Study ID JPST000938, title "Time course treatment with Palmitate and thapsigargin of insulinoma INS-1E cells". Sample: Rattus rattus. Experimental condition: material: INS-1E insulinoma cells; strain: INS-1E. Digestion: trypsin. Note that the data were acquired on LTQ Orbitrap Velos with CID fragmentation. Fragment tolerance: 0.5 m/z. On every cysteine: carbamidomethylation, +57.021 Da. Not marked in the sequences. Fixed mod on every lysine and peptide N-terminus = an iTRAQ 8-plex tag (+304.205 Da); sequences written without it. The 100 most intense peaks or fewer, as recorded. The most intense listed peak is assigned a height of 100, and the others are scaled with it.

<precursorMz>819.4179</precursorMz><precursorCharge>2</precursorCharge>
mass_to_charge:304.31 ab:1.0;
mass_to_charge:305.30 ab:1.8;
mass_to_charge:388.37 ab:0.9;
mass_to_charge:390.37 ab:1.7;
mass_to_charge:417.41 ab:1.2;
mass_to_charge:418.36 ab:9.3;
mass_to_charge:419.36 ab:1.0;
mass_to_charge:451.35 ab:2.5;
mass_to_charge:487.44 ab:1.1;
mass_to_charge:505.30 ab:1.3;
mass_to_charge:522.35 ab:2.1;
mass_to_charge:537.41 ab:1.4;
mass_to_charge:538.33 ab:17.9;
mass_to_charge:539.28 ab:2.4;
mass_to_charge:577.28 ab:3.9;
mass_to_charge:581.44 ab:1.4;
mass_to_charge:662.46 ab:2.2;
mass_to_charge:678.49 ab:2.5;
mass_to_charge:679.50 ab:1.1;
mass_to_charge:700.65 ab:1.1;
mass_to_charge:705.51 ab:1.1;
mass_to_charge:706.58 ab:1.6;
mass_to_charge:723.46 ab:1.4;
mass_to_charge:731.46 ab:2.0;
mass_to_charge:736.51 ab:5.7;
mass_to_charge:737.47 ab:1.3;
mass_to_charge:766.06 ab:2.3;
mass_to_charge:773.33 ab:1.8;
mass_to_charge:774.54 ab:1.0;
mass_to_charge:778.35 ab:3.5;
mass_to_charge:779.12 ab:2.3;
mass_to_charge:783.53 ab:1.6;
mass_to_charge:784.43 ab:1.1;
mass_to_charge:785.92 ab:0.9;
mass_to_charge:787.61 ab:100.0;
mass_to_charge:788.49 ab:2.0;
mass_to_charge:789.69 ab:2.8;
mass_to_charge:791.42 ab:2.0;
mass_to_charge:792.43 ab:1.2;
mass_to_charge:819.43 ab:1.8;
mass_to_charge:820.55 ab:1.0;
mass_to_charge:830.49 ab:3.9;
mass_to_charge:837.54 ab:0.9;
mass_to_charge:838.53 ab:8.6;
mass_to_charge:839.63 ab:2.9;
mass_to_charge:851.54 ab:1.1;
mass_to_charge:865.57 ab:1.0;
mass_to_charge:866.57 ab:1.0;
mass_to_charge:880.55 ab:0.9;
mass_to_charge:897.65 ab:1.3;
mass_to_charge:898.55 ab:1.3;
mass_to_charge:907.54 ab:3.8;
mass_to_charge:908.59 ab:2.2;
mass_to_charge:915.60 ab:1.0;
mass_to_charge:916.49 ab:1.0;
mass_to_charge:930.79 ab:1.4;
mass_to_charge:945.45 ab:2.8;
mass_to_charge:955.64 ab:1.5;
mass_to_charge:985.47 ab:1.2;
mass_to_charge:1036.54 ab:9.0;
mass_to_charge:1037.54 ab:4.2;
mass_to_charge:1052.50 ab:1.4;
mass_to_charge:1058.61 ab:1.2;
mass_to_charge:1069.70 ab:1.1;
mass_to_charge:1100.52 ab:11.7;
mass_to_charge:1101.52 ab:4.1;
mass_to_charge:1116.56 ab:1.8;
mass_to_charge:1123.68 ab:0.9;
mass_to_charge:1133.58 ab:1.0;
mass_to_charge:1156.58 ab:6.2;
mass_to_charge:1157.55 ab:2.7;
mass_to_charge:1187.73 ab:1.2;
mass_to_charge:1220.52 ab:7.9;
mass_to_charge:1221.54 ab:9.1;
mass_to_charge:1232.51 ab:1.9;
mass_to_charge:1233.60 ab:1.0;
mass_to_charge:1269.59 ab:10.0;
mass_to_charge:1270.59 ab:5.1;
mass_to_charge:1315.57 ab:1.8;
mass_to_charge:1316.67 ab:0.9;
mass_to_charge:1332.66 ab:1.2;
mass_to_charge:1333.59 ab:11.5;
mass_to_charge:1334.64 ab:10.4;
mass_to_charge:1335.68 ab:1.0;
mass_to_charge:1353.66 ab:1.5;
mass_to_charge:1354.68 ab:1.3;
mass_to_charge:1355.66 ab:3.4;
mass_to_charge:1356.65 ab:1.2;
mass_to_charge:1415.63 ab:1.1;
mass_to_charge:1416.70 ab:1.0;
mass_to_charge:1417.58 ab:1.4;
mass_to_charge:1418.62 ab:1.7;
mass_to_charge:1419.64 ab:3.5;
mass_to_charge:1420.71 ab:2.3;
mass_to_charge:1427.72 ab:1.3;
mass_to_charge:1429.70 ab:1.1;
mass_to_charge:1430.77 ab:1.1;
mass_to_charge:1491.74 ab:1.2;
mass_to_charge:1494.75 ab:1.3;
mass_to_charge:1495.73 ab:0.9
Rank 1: ISW(+31.99)DM(+15.99)DSK
Match confidence: 90%
Calculated mass: 1636.8228 Da
Precursor neutral mass: 1636.821 Da
Fragment assignments:
| m/z | ion |
|---|---|
| 418.36 | b1 |
| 419.36 | b1 M+1 |
| 451.35 | y1 |
| 538.33 | y2 |
| 539.28 | y2 M+1 |
| 838.53 | b4 |
| 839.63 | b4 M+1 |
| 1100.52 | b6 |
| 1101.52 | b6 M+1 |
| 1220.52 | y7 |